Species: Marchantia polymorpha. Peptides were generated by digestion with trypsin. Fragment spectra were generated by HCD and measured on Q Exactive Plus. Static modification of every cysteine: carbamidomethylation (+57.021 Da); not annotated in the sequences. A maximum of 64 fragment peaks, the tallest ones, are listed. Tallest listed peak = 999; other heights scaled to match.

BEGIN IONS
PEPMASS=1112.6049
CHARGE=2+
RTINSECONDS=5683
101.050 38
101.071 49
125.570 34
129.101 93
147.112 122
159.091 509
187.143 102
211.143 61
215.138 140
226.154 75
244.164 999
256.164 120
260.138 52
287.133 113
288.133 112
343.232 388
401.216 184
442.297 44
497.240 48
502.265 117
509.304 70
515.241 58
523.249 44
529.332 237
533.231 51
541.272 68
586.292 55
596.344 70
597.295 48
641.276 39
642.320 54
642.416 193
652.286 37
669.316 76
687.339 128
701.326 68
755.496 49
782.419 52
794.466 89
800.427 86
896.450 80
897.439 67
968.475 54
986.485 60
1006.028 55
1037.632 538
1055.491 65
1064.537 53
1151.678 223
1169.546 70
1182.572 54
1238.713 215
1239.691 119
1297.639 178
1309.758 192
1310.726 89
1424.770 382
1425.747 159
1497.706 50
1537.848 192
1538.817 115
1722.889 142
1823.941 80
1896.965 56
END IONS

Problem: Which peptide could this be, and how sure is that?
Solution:
* TLWTGQLDASNPANILSVVPK: 99%

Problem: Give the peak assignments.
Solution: y2 244.164 | y10 1037.632 | imm. W 159.091 | y3 343.232 | y14 1424.770 | y5 529.332 | y11 1151.678 | y12 1238.713 | y6 642.416 | y15 1537.848 | b3 401.216 | b2 215.138 | b6 687.339 | y1 147.112 | b4 502.265 | internal TGQ 287.133 | internal WT 288.133 | a2 187.143 | y1-H2O 129.101 | b7 800.427 | y2-H2O 226.154 | internal PANIL 509.304 | b11-H2O 1169.546 | b5-H2O 541.272 | b8-H2O 897.439 | b9 986.485 | b9-H2O 968.475 | b7-H2O 782.419 | internal WT-CO 260.138 | y7 755.496 | imm. Q 101.071 | y4 442.297

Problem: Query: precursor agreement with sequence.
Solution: The m/z calculates to 1112.6022, so the error is +2.4 ppm.

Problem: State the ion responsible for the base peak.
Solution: What appears at m/z 244.164 is y2, namely the last 2 residues (PK), charge 1+.

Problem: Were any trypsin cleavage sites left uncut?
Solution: No.